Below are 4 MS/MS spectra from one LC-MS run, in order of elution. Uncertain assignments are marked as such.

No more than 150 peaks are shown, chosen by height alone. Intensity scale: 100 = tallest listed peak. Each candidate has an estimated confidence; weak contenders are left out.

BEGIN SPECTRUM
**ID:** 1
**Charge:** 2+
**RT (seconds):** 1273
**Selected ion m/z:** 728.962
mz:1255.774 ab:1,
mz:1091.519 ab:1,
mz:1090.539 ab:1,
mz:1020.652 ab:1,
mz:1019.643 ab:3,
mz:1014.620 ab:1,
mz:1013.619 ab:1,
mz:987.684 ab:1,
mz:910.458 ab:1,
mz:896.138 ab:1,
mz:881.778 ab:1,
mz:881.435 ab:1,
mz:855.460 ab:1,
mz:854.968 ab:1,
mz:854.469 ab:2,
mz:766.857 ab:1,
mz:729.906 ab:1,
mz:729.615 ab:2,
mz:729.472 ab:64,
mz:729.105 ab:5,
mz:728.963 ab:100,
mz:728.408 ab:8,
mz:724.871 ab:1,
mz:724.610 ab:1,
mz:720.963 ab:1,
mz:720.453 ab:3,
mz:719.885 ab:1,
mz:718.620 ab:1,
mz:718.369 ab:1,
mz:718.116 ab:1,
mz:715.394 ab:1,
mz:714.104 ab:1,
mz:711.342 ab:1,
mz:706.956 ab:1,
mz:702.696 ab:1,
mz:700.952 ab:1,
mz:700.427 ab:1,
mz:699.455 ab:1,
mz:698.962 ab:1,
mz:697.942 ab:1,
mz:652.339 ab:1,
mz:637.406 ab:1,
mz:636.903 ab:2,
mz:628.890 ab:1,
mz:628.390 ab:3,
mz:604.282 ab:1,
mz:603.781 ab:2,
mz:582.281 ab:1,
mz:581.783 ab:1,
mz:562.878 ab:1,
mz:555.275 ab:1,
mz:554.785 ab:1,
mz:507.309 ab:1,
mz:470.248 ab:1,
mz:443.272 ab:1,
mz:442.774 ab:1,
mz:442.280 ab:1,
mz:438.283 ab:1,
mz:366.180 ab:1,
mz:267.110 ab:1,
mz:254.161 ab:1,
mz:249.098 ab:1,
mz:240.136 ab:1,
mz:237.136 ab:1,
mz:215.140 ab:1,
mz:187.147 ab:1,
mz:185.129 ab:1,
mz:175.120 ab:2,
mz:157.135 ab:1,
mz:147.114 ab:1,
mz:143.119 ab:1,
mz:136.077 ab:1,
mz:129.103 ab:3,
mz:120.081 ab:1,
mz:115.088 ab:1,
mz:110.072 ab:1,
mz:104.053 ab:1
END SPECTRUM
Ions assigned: 110.072: imm(H) | 157.135: a2 | 175.120: y1 | 185.129: b2 | 438.283: b4 | 470.248: y4 | 562.878: b10²⁺ | 628.390: y11-NH3²⁺ | 628.890: y11-NH3²⁺ isotope | 636.903: y11²⁺ | 637.406: y11²⁺ isotope | 720.453: precursor-NH3²⁺ | 728.963: precursor²⁺ | 987.684: b9 | 1019.643: y9 | 1020.652: y9 isotope | 1255.774: y11-NH3
Likeliest peptide: LAPRPLLIIHGTR
Probability correct: 0.40

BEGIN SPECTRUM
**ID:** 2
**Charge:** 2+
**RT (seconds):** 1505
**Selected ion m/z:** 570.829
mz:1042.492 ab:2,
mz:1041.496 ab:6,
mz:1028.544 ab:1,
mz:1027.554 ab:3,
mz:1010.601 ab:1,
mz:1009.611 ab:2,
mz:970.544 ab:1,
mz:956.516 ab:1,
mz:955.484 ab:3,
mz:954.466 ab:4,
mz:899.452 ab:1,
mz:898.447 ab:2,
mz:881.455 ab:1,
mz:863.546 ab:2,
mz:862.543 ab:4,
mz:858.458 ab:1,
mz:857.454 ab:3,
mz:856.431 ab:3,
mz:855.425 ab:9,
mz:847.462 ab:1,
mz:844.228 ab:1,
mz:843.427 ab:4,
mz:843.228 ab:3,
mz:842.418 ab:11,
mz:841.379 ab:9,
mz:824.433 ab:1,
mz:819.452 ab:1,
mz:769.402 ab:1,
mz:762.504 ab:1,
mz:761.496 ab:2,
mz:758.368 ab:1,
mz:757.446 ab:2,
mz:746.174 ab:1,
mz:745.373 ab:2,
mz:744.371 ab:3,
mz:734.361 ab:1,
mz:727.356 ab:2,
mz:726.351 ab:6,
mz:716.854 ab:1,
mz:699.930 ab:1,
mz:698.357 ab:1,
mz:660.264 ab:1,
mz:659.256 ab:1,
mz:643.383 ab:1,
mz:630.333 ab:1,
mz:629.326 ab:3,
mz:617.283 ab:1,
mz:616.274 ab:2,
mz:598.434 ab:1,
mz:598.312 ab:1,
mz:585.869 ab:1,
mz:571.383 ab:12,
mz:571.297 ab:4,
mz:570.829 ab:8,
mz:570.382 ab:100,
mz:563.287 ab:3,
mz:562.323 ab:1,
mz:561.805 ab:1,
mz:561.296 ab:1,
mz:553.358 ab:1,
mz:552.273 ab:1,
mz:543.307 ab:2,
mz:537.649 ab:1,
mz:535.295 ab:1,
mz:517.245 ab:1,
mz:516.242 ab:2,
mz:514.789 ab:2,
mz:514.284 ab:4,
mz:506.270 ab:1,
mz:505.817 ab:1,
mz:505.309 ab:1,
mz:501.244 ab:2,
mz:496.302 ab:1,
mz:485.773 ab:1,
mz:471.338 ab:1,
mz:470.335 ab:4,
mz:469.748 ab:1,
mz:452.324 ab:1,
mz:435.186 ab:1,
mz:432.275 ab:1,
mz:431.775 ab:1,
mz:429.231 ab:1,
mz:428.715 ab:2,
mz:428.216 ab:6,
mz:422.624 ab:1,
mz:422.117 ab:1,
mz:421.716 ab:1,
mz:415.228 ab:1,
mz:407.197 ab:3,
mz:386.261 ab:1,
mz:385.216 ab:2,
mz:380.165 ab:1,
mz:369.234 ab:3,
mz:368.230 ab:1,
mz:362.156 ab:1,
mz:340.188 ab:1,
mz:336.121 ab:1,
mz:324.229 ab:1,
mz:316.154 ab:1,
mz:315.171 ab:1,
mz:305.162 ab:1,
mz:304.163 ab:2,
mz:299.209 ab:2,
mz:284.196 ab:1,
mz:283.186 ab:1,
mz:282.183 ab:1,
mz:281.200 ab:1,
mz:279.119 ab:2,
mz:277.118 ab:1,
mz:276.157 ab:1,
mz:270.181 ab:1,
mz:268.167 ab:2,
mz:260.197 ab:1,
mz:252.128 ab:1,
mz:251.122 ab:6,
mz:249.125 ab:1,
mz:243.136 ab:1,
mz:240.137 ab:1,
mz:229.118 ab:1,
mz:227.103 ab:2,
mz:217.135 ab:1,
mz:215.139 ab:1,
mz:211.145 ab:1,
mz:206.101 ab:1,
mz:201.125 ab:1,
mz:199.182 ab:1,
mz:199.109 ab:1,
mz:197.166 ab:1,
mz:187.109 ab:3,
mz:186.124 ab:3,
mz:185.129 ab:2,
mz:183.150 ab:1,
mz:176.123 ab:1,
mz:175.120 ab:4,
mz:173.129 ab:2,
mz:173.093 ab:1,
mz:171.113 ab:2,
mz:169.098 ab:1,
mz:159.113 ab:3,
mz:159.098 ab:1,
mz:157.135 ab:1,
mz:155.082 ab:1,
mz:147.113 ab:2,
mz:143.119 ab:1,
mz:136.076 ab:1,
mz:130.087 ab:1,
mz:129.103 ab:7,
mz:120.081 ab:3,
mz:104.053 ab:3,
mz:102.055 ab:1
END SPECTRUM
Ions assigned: 104.053: imm(M) | 120.081: imm(F) | 129.103: y1-H2O | 130.087: y1-NH3 | 136.076: imm(Y) | 147.113: y1 | 251.122: a2 | 252.128: a2 isotope | 260.197: y2 | 279.119: b2 | 362.156: b3-H2O | 380.165: b3 | 431.775: y7²⁺ | 432.275: y7²⁺ isotope | 452.324: y4-H2O | 470.335: y4 | 471.338: y4 isotope | 496.302: y8-H2O²⁺ | 505.309: y8²⁺ | 570.829: precursor²⁺ | 598.434: y5 | 761.496: y6 | 762.504: y6 isotope | 862.543: y7 | 863.546: y7 isotope | 881.455: b7 | 1009.611: y8
Likeliest peptide: MFTYKPLLK
Probability correct: 0.95

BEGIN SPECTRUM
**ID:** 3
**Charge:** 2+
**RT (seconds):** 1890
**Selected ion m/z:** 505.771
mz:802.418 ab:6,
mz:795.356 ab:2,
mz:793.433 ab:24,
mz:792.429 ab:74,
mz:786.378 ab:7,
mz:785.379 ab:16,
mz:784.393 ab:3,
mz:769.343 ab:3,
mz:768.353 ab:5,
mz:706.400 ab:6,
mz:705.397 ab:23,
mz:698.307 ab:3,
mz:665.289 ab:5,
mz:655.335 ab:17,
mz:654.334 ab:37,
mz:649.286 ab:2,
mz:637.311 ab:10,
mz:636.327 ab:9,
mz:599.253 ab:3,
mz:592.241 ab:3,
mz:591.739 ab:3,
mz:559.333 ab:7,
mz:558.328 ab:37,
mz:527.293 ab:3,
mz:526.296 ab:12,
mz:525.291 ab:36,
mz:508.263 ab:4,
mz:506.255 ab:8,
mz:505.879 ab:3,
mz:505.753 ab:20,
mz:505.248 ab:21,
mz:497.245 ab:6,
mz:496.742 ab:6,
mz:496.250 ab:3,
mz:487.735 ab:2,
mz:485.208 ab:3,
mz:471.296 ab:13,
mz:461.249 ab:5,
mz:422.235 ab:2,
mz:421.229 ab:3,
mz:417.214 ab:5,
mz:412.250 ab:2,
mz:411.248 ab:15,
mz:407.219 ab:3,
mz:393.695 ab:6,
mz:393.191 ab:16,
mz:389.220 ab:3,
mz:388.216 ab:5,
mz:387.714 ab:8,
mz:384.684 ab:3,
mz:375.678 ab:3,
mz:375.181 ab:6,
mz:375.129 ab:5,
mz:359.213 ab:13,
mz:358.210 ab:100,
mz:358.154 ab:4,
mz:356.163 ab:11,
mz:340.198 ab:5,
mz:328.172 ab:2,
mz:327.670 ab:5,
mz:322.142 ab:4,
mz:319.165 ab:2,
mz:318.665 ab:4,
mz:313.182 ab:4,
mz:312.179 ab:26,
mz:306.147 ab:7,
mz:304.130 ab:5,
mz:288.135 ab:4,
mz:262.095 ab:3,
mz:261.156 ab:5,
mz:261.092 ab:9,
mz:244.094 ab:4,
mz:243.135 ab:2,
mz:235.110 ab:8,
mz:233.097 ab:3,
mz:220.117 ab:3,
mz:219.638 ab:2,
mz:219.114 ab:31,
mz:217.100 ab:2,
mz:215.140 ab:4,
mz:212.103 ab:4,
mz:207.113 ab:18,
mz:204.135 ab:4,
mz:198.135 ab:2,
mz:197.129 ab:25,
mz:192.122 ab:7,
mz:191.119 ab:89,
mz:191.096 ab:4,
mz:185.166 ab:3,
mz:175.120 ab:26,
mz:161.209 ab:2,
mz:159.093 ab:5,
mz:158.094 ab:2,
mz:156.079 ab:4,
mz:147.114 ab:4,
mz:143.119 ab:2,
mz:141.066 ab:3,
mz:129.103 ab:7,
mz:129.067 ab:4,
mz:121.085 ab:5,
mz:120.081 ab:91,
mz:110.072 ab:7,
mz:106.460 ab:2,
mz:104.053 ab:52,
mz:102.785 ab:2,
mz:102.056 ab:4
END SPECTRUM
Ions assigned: none made
Likeliest peptide: no confident match

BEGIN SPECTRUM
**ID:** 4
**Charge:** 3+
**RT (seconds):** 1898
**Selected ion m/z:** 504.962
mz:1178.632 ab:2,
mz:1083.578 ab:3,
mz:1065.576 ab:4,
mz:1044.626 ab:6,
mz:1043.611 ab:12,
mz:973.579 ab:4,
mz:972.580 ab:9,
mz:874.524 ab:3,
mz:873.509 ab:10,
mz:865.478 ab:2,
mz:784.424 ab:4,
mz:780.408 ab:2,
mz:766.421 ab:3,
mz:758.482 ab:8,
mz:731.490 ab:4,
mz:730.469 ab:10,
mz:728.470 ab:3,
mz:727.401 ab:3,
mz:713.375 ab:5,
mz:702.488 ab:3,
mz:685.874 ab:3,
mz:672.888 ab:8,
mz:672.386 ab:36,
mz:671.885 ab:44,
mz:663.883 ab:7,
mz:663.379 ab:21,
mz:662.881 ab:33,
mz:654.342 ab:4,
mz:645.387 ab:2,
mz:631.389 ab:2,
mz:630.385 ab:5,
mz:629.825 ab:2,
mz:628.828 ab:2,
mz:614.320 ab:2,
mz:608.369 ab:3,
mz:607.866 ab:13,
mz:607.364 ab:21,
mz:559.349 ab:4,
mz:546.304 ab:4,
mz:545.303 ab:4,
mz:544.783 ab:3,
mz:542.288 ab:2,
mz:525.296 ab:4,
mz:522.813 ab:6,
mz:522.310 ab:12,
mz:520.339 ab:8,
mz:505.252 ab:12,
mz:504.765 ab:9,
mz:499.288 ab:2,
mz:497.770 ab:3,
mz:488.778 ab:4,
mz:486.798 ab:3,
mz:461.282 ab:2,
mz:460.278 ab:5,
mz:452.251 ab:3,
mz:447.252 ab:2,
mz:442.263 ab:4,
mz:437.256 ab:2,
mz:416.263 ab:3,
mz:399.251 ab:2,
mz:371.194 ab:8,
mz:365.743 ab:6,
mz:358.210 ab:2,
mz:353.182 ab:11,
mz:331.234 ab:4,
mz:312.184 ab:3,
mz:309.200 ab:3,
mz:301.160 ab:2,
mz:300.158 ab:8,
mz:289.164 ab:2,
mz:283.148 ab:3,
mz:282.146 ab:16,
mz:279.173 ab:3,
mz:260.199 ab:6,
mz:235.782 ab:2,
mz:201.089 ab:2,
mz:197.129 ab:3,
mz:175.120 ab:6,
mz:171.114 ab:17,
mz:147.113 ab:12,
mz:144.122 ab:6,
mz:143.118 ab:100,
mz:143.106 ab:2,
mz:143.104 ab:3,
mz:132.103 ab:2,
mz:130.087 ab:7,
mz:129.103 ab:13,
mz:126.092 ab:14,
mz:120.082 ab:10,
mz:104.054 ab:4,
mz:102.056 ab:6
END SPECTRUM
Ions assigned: 102.056: imm(E) | 126.092: imm(K(ac)-NH3) | 129.103: y1-H2O | 130.087: y1-NH3 | 143.118: a2 | 144.122: a2 isotope | 147.113: y1 | 171.114: b2 | 201.089: int(EA) | 260.199: y2 | 282.146: b3-H2O | 283.148: b3-H2O isotope | 300.158: b3 | 301.160: b3 isotope | 331.234: y3 | 353.182: int(EK[Acetyl]A-H2O) | 371.194: int(EK[Acetyl]A) | 437.256: y8²⁺ | 442.263: y4-H2O | 452.251: b4-H2O | 460.278: y4 | 461.282: y4 isotope | 486.798: y9²⁺ | 499.288: precursor-NH3³⁺ | 522.310: y10²⁺ | 522.813: y10²⁺ isotope | 559.349: y5 | 607.364: y11²⁺ | 607.866: y11²⁺ isotope | 608.369: y11²⁺ 2nd isotope | 630.385: y6 | 631.389: y6 isotope | 662.881: y12-H2O²⁺ | 663.379: y12-H2O²⁺ isotope | 663.883: y12-H2O²⁺ 2nd isotope | 671.885: y12²⁺ | 672.386: y12²⁺ isotope | 672.888: y12²⁺ 2nd isotope | 758.482: y7 | 865.478: b8-H2O | 873.509: y8 | 972.580: y9 | 973.579: y9 isotope | 1043.611: y10
Likeliest peptide: GIEK[Acetyl]AVDKAVEAIK
Probability correct: 0.99
Source protein: Chaperonin GroEL (groEL, A0A1M6E6S5)
Location: 119-132

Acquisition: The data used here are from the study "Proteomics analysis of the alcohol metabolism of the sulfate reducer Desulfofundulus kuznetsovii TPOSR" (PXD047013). organism=Desulfofundulus sp. TPOSR. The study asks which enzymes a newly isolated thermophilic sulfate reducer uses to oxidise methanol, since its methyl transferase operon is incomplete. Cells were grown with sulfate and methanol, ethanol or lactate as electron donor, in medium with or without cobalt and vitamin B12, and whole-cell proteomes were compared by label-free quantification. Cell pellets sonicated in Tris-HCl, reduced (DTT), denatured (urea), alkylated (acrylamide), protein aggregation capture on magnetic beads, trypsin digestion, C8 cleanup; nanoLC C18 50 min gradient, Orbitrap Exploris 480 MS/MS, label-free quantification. Experimental condition: strain: TPOSR (DSM 110707); genome: GCF_011393055.1; material: cells; treatment: lactate (20 mM) as electron donor; time: mid-exponential phase. Digestion of the proteins employed trypsin. Acquired on Orbitrap Exploris 480 with HCD.